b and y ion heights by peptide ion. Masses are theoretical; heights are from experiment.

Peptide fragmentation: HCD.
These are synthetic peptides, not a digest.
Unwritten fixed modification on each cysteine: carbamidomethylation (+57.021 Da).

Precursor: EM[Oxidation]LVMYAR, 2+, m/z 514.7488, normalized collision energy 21
* 175.119/6% y1
* 246.156/17% y2
* 277.085/14% b2
* 376.710/4% y6^2
* 390.169/6% b3
* 409.219/48% y3
* 450.228/6% y7^2
* 489.238/4% b4
* 540.260/100% y4
* 620.278/1% b5
* 639.328/42% y5
* 752.412/46% y6

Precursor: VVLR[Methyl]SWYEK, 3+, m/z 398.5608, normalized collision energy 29
* 147.113/37% y1
* 199.144/11% b2
* 276.155/14% y2
* 439.219/7% y3
* 441.727/6% y6^2
* 498.269/100% y7^2
* 547.803/86% y8^2
* 712.330/5% y5
* 882.447/2% y6

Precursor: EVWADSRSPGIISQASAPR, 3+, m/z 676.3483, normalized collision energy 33
* 175.119/11% y1
* 229.118/13% b2
* 272.172/14% y2
* 343.209/10% y3
* 430.241/32% y4
* 486.235/3% b4
* 501.278/45% y5
* 629.337/29% y6
* 713.892/66% y14^2
* 716.369/78% y7
* 771.405/40% y15^2
* 806.924/58% y16^2
* 829.453/30% y8
* 899.963/100% y17^2
* 1085.501/15% b10
* 1096.611/4% y11
* 1198.585/16% b11

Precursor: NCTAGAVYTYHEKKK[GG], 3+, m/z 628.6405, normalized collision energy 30
* 261.156/17% y1
* 275.081/45% b2
* 376.129/6% b3
* 389.251/9% y2
* 392.227/4% y5^2
* 473.759/3% y6^2
* 517.346/7% y3
* 524.283/8% y7^2
* 605.814/27% y8^2
* 646.388/9% y4
* 655.349/30% y9^2
* 690.867/20% y10^2
* 719.378/94% y11^2
* 754.896/89% y12^2
* 783.447/14% y5
* 805.420/100% y13^2
* 885.436/3% y14^2
* 946.510/10% y6
* 1047.558/12% y7
* 1210.621/14% y8
* 1309.690/2% y9

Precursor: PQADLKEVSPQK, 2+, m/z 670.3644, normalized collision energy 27
* 147.113/15% y1
* 226.119/100% b2
* 275.171/7% y2
* 297.156/27% b3
* 372.224/67% y3
* 412.183/34% b4
* 441.240/4% b8^2
* 459.256/40% y4
* 464.777/2% y8^2
* 525.267/21% b5
* 533.282/5% b10^2
* 557.809/14% y10^2
* 558.325/26% y5
* 597.312/26% b11^2
* 621.838/52% y11^2
* 653.362/51% b6
* 687.367/27% y6
* 782.404/13% b7
* 815.462/30% y7
* 881.473/26% b8
* 928.546/31% y8
* 968.505/44% b9
* 1043.573/30% y9
* 1065.557/3% b10
* 1114.610/100% y10
* 1193.616/12% b11
* 1242.669/10% y11

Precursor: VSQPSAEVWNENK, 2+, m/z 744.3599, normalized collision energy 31
* 147.113/3% y1
* 187.108/4% b2
* 261.156/10% y2
* 315.166/3% b3
* 390.198/4% y3
* 504.241/20% y4
* 587.280/34% y10^2
* 690.321/34% y5
* 699.331/1% b7
* 789.389/19% y6
* 918.432/14% y7
* 989.469/12% y8
* 1076.501/17% y9
* 1173.553/100% y10
* 1388.644/1% y12

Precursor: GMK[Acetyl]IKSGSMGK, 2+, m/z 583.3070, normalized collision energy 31
* 147.113/15% y1
* 189.069/9% b2
* 204.134/31% y2
* 335.175/9% y3
* 359.175/100% b3
* 422.207/4% y4
* 472.259/12% b4
* 479.228/10% y5
* 489.276/63% y9^2
* 554.796/15% y10^2
* 566.260/43% y6
* 687.386/3% b6
* 694.355/65% y7
* 744.407/2% b7
* 807.439/57% y8
* 831.439/8% b8
* 962.480/5% b9
* 977.545/28% y9
* 1019.501/4% b10

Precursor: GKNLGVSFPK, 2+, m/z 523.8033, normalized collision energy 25
* 147.113/3% y1
* 186.124/2% b2
* 244.166/32% y2
* 300.167/38% b3
* 391.234/7% y3
* 413.251/32% b4
* 470.272/3% b5
* 478.266/18% y4
* 495.293/31% y9^2
* 569.341/10% b6
* 577.334/6% y5
* 634.356/71% y6
* 656.373/4% b7
* 747.440/100% y7
* 803.441/16% b8
* 900.494/2% b9